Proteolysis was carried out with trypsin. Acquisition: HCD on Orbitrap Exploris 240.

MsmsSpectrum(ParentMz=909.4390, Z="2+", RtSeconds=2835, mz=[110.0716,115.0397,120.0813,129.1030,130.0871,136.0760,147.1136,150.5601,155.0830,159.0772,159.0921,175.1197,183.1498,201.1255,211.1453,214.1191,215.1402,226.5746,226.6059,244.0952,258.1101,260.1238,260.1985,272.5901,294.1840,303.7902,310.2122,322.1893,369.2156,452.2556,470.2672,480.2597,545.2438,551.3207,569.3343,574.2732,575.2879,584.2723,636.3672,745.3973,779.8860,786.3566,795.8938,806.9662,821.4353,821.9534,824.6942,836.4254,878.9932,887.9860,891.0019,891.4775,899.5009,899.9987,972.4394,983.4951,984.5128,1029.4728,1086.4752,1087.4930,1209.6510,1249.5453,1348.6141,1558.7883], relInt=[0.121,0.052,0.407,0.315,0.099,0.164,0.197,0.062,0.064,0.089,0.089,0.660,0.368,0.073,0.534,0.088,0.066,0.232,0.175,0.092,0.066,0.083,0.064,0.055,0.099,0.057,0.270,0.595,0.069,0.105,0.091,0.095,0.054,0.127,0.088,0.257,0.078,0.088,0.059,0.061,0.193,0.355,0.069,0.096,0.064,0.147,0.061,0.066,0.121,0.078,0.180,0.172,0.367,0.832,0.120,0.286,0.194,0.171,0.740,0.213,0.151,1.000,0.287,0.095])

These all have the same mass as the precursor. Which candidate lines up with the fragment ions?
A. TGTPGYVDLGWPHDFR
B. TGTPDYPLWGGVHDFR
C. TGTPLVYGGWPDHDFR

It's C: TGTPLVYGGWPDHDFR.

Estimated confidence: high
Assignments: [(110.0716, "immonium H"), (120.0813, "immonium F"), (136.0760, "immonium Y"), (159.0772, "b(2)"), (159.0921, "immonium W"), (175.1197, "y(1)"), (183.1498, "int(PL-CO)"), (211.1453, "int(PL)"), (260.1238, "b(3)"), (310.2122, "int(PLV)"), (322.1893, "y(2)"), (369.2156, "int(GTPL)"), (452.2556, "b(5)-H2O"), (470.2672, "b(5)"), (551.3207, "b(6)-H2O"), (569.3343, "b(6)"), (574.2732, "y(4)"), (779.8860, "y(13)²⁺"), (786.3566, "y(6)"), (972.4394, "y(7)"), (1029.4728, "y(8)"), (1086.4752, "y(9)"), (1249.5453, "y(10)"), (1348.6141, "y(11)")]